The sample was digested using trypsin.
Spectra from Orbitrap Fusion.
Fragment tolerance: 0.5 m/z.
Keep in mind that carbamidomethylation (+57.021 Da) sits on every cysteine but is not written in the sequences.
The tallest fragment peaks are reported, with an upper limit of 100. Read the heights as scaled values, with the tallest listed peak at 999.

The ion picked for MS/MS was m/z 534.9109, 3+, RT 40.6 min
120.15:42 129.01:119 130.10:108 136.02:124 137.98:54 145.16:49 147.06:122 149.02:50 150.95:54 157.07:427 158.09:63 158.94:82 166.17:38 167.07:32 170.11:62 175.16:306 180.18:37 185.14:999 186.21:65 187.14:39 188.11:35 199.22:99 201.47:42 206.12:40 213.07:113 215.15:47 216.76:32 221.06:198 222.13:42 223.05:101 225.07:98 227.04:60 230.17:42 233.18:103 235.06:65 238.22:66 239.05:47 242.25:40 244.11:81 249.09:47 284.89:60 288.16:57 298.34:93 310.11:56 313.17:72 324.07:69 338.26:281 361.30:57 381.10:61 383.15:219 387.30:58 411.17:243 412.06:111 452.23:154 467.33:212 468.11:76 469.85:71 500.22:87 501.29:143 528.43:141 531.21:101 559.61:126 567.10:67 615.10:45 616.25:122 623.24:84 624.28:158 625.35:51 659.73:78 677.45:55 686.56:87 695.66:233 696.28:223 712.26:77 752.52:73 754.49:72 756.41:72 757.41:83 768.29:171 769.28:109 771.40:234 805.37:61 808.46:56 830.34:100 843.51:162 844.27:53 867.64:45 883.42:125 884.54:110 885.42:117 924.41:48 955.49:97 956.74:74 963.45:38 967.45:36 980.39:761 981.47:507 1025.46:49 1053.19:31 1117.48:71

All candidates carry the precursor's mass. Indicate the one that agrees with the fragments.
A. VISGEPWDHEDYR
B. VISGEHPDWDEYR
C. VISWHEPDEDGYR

VISGEHPDWDEYR, listed as B. The b and y ion matches total 10 for A, 12 for B and 10 for C.

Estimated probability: 0.99
Peak labels:
- 136.02: imm(Y)
- 157.07: y1-H2O
- 175.16: y1
- 185.14: a2
- 213.07: b2
- 338.26: y2
- 467.33: y3
- 696.28: y11 2+
- 752.52: y12 2+
- 768.29: y5
- 769.28: y5 M+1
- 883.42: y6
- 963.45: y7-NH3
- 980.39: y7
- 981.47: y7 M+1
- 1117.48: y8